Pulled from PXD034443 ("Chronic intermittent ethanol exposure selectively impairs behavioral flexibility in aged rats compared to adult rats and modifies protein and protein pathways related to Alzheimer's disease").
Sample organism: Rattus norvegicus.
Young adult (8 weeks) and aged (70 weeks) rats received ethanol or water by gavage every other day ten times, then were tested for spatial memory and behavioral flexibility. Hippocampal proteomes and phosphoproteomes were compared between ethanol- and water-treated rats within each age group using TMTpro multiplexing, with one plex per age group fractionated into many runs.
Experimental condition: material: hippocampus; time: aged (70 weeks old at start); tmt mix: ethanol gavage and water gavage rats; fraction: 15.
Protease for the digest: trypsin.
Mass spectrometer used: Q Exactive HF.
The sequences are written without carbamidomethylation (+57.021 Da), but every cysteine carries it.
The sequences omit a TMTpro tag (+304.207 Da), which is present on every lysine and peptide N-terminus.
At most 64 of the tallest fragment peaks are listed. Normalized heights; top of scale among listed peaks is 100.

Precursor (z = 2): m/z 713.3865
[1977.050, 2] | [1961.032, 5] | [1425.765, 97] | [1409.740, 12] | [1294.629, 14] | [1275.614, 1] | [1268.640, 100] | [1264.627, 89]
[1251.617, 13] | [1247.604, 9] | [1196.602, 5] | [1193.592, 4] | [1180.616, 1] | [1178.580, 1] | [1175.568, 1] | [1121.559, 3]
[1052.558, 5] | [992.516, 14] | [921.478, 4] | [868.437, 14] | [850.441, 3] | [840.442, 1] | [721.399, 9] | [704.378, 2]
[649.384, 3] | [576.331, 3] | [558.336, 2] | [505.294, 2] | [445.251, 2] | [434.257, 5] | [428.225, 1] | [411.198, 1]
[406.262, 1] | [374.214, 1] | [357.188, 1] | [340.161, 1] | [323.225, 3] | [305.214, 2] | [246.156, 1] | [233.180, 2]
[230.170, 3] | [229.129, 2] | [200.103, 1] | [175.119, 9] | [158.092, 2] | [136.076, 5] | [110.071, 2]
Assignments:
m/z 1425.77: parent+
m/z 868.44: b5+
m/z 992.52: y9+
m/z 721.40: y6+
m/z 175.12: y1+
m/z 434.26: b1+
m/z 1052.56: b7+
m/z 136.08: imm(Y)
m/z 921.48: y8+
m/z 576.33: b3+
m/z 850.44: y7+
m/z 445.25: y4+
m/z 505.29: b2+
m/z 158.09: y1-NH3+
m/z 229.13: y2-NH3+
m/z 704.38: parent-H2O++
m/z 305.21: tag ion
m/z 558.34: y5+
m/z 246.16: y2+
m/z 840.44: a5+
m/z 406.26: a1+
m/z 1180.62: b8+
m/z 428.23: y4-NH3+
m/z 374.21: y3+
m/z 357.19: y3-NH3+
Candidate: EAAEYIAQAR
Probability: 0.99
Molecular formula: C56[13C]7H101N15[15N]2O20 | Calculated monoisotopic mass: 1424.7584 Da | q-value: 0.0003 | Species: Rattus norvegicus | Precursor neutral mass: 1424.758 Da